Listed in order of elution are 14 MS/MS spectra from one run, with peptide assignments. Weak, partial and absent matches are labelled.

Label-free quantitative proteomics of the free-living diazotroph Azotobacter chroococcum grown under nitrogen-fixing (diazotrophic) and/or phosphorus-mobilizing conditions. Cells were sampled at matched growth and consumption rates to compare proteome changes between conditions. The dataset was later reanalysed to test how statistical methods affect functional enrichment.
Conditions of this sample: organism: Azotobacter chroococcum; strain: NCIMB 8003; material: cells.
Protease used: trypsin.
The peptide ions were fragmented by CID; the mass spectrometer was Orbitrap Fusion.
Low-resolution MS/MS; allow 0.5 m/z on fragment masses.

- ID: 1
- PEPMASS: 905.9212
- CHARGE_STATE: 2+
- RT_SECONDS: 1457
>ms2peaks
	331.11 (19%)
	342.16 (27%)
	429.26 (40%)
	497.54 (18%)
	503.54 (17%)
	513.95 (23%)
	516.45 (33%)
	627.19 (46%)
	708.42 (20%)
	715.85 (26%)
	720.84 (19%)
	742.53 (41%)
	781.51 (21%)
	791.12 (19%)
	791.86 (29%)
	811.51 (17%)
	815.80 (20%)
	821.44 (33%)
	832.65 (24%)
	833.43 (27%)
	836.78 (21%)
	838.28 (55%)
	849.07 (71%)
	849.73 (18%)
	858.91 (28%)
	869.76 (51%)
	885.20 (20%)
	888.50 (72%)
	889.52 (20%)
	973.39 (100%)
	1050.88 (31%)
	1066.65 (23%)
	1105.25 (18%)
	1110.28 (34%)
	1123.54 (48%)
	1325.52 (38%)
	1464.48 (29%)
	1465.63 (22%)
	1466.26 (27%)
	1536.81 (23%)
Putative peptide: AVAEDSQHPSTPEDAKE (90%)
Mods: none; Measured neutral mass: 1809.828 Da
Matched peaks:
y9+ 973.39
y10+ 1110.28
y12+ 1325.52
y13++ 720.84
b8+ 838.28
b11+ 1123.54
b14+ 1464.48
b14+ isotope 1465.63

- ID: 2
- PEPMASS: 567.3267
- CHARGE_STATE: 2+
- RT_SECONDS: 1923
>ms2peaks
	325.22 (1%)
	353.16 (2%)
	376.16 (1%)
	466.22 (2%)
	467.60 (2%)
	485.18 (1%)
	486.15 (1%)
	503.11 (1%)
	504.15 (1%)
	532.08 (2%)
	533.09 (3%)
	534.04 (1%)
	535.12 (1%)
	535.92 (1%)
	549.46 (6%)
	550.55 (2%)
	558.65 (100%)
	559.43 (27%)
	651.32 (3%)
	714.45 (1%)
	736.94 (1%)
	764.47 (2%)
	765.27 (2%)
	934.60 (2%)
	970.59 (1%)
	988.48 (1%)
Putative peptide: QAGLLFKNDK (99%)
Mods: none; Measured neutral mass: 1132.639 Da
Matched peaks:
y5+ 651.32
y6+ 764.47
parent-H2O++ 558.65

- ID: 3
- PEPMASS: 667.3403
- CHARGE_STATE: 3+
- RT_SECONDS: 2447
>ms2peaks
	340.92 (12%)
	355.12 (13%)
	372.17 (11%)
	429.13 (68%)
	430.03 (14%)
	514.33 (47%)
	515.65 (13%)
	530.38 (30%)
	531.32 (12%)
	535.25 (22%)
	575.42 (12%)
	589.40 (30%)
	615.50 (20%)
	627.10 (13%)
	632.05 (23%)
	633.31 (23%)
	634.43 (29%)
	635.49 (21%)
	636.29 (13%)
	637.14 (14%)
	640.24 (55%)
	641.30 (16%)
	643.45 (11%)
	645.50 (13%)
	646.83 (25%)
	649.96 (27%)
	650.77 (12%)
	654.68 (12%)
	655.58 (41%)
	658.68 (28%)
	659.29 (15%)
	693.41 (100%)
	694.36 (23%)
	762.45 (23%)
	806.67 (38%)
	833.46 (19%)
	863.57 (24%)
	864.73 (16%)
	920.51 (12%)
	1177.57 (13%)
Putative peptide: QM(ox)IYVKDENGLYTANPK (90%)
Mods: oxidation on M2; Measured neutral mass: 1998.999 Da
Matched peaks:
y4+ 429.13
y5+ 530.38
y6+ 693.41
y8+ 863.57
y14++ 806.67
b11++ 654.68
b3-NH3+ 372.17
b4-NH3+ 535.25
b5-H2O+ 633.31
b5-NH3+ 634.43
b6-NH3+ 762.45
b10-NH3+ 1177.57
b11-H2O++ 645.50
y4+ isotope 430.03
y5+ isotope 531.32
y6+ isotope 694.36
y8+ isotope 864.73

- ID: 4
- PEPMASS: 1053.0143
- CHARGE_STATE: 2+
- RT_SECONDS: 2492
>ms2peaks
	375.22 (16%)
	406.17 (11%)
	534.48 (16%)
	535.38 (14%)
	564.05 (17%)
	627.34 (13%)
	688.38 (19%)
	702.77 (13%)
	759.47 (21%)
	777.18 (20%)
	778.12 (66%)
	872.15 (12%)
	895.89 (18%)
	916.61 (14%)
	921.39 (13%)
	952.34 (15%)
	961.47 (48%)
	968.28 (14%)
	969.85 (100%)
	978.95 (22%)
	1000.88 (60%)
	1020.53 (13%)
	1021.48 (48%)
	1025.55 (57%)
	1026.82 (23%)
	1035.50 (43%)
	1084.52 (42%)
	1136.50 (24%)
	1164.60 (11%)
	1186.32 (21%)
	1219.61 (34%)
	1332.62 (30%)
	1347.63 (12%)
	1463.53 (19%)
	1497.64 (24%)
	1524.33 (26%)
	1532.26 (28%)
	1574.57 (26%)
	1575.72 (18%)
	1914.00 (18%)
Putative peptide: LAATSSGGQM(ox)TDPNALAQAER (90%)
Mods: oxidation on M10; Measured neutral mass: 2104.014 Da
Matched peaks:
y3+ 375.22
y10+ 1084.52
y12+ 1332.62
y14++ 759.47
b11+ 1021.48
b12+ 1136.50
b14+ 1347.63
y18-H2O++ 916.61
b8-H2O+ 627.34

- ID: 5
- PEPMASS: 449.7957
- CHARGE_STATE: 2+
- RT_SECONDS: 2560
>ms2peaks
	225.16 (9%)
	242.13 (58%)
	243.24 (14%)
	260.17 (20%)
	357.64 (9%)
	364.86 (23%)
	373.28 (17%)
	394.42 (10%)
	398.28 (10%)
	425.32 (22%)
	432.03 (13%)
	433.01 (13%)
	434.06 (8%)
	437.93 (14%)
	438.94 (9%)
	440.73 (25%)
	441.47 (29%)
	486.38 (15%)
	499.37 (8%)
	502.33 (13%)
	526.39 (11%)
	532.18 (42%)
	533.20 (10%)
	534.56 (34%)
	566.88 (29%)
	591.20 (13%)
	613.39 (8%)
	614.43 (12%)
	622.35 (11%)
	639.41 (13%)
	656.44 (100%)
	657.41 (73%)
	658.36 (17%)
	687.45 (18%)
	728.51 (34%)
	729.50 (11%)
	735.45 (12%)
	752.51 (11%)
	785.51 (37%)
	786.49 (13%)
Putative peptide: LGNQILLK (99%)
Mods: none; Measured neutral mass: 897.577 Da
Matched peaks:
y2+ 260.17
y3+ 373.28
y4+ 486.38
y5+ 614.43
y6+ 728.51
y6++ 364.86
y7+ 785.51
b5+ 526.39
b6+ 639.41
b7+ 752.51
y2-H2O+ 242.13
b6-NH3+ 622.35
b7-NH3+ 735.45
parent-H2O++ 440.73
y6+ isotope 729.50
y7+ isotope 786.49

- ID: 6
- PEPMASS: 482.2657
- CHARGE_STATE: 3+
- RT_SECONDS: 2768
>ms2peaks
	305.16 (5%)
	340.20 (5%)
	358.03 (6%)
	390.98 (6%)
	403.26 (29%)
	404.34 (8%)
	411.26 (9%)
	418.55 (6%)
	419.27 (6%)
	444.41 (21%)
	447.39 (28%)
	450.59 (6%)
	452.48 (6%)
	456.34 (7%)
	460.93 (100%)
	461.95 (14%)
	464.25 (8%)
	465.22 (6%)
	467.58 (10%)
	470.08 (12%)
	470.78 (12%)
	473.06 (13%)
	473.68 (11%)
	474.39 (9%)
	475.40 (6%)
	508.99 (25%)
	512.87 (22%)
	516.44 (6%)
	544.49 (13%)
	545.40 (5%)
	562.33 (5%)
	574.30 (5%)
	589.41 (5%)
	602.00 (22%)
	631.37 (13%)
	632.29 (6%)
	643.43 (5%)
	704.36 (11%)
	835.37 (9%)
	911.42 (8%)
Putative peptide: ELDAETAKAIVER (99%)
Mods: none; Measured neutral mass: 1443.775 Da
Matched peaks:
y3+ 403.26
y4+ 516.44
y8++ 444.41
y9++ 508.99
y10++ 544.49
y11++ 602.00
b3-H2O+ 340.20
b4-H2O+ 411.26
b9-H2O+ 911.42
b9-H2O++ 456.34
b10-H2O++ 512.87
b11-H2O++ 562.33
y3+ isotope 404.34

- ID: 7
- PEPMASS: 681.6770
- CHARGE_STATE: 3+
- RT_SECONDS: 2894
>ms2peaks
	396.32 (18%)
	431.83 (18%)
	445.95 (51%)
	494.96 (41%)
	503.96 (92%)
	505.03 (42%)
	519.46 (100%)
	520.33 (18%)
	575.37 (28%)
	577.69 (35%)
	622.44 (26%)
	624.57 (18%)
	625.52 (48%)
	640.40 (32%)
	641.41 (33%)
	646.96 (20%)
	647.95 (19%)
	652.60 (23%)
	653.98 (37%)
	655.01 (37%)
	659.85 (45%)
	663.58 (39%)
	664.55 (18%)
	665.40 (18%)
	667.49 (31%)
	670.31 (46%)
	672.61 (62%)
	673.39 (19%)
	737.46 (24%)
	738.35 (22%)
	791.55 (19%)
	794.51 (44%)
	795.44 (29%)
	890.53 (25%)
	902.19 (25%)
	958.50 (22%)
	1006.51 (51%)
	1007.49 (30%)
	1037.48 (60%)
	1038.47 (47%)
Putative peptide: C(cam)DAHLGHVFPDGPPPTGLR (90%)
Mods: carbamidomethylation on C1; Measured neutral mass: 2042.009 Da
Matched peaks:
y6+ 640.40
y7+ 737.46
y8+ 794.51
y10+ 1006.51
y10++ 503.96
y11++ 577.69
b7++ 396.32
b8+ 890.53
b8++ 445.95
b9+ 1037.48
b9++ 519.46
b11++ 625.52
b12++ 653.98
y6-H2O+ or y18-H2O+++ 622.44
y8+ isotope 795.44
y10+ isotope 1007.49
b9+ isotope 1038.47

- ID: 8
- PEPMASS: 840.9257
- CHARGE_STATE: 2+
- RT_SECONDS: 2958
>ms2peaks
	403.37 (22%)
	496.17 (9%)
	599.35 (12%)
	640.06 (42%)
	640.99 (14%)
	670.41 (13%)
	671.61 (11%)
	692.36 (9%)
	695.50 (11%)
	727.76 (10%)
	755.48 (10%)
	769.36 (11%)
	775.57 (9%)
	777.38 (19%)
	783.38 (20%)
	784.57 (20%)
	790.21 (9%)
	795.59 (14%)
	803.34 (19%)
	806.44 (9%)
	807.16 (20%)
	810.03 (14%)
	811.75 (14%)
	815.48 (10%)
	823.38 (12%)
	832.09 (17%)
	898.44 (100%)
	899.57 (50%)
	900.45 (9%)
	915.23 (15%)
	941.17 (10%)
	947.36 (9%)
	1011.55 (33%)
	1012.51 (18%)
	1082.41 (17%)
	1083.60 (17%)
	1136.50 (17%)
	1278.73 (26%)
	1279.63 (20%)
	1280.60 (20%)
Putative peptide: C(cam)LEPVALPIHSEC(cam)R (90%)
Mods: carbamidomethylation on C1 and carbamidomethylation on C13; Measured neutral mass: 1679.837 Da
Matched peaks:
y7+ 898.44
y8+ 1011.55
y11+ 1278.73
y11++ 640.06
b5+ 599.35
b6+ 670.41
a7+ 755.48
b7+ or y6-H2O+ 783.38
parent-H2O++ 832.09
y7+ isotope 899.57
y8+ isotope 1012.51
y11+ isotope 1279.63

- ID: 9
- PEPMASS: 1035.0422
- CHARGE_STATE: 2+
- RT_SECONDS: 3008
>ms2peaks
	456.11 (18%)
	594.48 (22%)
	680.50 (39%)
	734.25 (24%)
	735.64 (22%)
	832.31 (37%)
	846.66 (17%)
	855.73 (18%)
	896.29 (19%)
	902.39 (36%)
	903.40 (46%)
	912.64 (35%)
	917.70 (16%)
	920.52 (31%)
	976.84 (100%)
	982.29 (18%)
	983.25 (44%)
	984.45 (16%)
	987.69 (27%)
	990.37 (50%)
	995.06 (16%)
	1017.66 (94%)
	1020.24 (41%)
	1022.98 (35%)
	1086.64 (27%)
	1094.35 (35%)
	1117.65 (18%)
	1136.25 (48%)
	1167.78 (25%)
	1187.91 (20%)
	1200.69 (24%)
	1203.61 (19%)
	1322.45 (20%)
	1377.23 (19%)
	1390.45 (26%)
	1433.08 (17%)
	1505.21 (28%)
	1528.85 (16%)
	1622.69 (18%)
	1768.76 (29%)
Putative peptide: LAQTEQQLAALQQSEEPGK (60%); or other (40%)
Measured neutral mass: 2068.070 Da
Matched peaks:
y8+ 902.39
y10+ 1086.64
b8+ 912.64
b11+ 1167.78
b16+ 1768.76
b15-NH3+ 1622.69

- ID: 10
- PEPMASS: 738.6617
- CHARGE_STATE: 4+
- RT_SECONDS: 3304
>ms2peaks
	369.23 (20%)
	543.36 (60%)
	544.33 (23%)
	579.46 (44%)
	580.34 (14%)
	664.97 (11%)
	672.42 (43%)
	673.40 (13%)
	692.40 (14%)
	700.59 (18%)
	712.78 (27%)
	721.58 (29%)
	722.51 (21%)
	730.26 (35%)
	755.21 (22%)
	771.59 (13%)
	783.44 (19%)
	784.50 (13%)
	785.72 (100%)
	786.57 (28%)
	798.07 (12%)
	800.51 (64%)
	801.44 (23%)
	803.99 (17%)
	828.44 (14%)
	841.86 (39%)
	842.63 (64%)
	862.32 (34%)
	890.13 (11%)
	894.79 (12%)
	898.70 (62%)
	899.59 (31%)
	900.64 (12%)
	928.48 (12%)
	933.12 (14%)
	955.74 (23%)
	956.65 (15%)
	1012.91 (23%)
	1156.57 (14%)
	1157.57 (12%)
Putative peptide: RPDGSIIRFDGNAAVLLNNKQEPIGTR (99%)
Mods: none; Measured neutral mass: 2950.618 Da
Matched peaks:
y5+ 543.36
y6+ 672.42
y7+ 800.51
y8+ 928.48
y10+ 1156.57
b3+ 369.23
b10++ 579.46
b12++ 664.97
b13++ 700.59
b15++ 785.72
b16++ 841.86
b17++ 898.70
b19++ 1012.91
y7-NH3+ 783.44
b7-H2O+ 721.58
y18++ or b18++ 955.74
y5+ isotope 544.33
y6+ isotope 673.40
y7-NH3+ isotope 784.50
y7+ isotope 801.44

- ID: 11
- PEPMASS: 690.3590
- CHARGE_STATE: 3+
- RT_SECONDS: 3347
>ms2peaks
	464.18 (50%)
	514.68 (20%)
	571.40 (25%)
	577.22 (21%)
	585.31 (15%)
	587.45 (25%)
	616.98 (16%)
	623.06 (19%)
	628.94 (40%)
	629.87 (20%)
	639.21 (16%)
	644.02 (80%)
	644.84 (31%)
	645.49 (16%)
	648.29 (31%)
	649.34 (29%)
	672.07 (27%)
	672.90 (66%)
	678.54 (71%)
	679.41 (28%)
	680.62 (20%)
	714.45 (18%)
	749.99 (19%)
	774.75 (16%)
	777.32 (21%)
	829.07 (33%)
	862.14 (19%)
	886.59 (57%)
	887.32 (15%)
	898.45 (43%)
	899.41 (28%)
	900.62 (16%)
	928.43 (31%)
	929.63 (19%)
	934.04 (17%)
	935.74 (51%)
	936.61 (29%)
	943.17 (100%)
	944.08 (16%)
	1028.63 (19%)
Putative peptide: AILDGTGDREISTTM(ox)AFVR (99%)
Mods: oxidation on M15; Measured neutral mass: 2068.055 Da
Matched peaks:
y5+ 639.21
y8+ 928.43
y13++ 749.99
y15++ 829.07
y16++ 886.59
y17++ 943.17
b10+ 1028.63
b10++ 514.68
b17++ 898.45
b11++ or b6+ 571.40
y8+ isotope 929.63

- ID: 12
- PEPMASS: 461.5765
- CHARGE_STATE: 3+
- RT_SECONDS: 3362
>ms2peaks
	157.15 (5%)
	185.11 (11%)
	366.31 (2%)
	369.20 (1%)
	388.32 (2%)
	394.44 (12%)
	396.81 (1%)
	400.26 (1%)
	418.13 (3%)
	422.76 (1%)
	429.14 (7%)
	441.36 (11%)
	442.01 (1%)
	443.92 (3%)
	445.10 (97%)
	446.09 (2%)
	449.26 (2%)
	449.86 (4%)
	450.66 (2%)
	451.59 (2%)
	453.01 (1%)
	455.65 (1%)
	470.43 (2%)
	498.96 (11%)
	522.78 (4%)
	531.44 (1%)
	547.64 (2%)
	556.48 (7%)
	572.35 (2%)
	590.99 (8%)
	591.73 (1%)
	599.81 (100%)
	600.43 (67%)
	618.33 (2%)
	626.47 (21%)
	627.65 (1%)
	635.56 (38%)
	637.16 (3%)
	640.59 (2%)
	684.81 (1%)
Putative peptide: LASDGFFAGWRR (99%)
Mods: none; Measured neutral mass: 1381.708 Da
Matched peaks:
y10++ 599.81
y11++ 635.56
b2+ 185.11
b5+ 443.92
b6+ 590.99
y10-NH3+++ or y10-H2O+++ 394.44
y8++ or y3-H2O+ 498.96
y11-H2O++ or y11-NH3++ 626.47

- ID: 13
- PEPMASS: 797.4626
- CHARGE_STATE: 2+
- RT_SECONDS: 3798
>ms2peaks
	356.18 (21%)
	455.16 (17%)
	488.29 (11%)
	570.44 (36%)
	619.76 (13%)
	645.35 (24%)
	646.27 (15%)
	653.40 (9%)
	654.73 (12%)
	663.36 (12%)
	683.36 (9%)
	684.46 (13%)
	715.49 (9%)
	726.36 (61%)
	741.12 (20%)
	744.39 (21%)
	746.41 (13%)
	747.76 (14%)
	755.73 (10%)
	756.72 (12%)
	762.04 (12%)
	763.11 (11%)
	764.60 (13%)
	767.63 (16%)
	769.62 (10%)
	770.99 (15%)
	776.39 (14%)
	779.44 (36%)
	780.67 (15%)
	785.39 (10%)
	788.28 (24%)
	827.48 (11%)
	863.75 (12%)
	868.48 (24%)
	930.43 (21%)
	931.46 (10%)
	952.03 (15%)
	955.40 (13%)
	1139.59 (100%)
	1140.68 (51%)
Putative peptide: LLEVPSGATPGGLLNR (90%)
Mods: none; Measured neutral mass: 1592.911 Da
Matched peaks:
y7+ 726.36
y8+ 827.48
y10+ 955.40
y12+ 1139.59
y12++ 570.44
y13++ 619.76
y14++ 684.46
y15++ 741.12
b3+ 356.18
b4+ 455.16
b9+ 868.48
parent-H2O++ 788.28
y12+ isotope 1140.68

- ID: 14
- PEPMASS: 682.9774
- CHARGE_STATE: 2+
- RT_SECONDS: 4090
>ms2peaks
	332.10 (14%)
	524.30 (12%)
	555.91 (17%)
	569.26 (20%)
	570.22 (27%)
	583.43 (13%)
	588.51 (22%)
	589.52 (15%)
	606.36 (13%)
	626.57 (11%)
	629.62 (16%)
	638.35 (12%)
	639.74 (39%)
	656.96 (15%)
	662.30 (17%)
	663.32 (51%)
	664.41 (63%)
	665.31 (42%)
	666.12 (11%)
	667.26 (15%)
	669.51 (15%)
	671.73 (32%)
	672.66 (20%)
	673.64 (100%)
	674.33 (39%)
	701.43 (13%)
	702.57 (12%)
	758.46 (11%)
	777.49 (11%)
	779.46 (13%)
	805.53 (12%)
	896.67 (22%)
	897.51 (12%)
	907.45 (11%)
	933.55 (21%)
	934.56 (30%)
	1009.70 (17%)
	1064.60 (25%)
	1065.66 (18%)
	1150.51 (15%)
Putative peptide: AGVKLTVLPLLLK (75%); or AGVKLTVLPILLK (20%)
Measured neutral mass: 1363.940 Da
Matched peaks, taking the likeliest candidate:
y5+ 583.43
y8+ 896.67
y9+ 1009.70
b6+ 570.22
b7+ 669.51
parent-H2O++ 673.64
y8+ isotope 897.51